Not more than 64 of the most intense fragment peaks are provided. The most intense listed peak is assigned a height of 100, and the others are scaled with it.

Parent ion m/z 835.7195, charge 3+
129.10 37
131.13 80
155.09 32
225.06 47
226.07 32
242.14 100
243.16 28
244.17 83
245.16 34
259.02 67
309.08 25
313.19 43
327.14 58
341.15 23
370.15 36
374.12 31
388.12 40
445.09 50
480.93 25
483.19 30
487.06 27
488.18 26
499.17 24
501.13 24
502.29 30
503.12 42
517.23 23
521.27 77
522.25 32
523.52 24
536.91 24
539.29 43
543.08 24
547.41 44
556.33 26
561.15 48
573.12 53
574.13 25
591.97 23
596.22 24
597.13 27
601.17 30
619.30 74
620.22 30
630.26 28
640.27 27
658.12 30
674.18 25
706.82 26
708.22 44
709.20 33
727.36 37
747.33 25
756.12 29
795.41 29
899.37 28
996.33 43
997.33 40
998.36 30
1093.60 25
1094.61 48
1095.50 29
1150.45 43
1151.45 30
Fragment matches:
mz,ion
129.10,y1-18
242.14,b2
244.17,y2
313.19,b3
327.14,y3-98
521.27,y5-98
522.25,y4
596.22,y10(2+)
619.30,y5
620.22,y5 iso1
640.27,y12-98(2+)
658.12,b12(2+)
708.22,y18(3+)
747.33,y6
1093.60,y10-98
1094.61,y9
1095.50,y9 iso1
Candidate sequences:
#1 LQAADEEEELEGPPSYKPPT[+79.9663]PK | 99%
Calculated mass: 2504.1360 Da | Mass error: +0.3 ppm | Intensity explained: 33% | Bond coverage: 9 of 21

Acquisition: The analysed material came from Mus musculus. Sample details: material: endothelial cells; extract: phosphopeptide enrichment, Fe-NTA. Measurements were performed with Orbitrap Fusion Lumos as the instrument. Expect fragment mass errors of up to 0.5 m/z.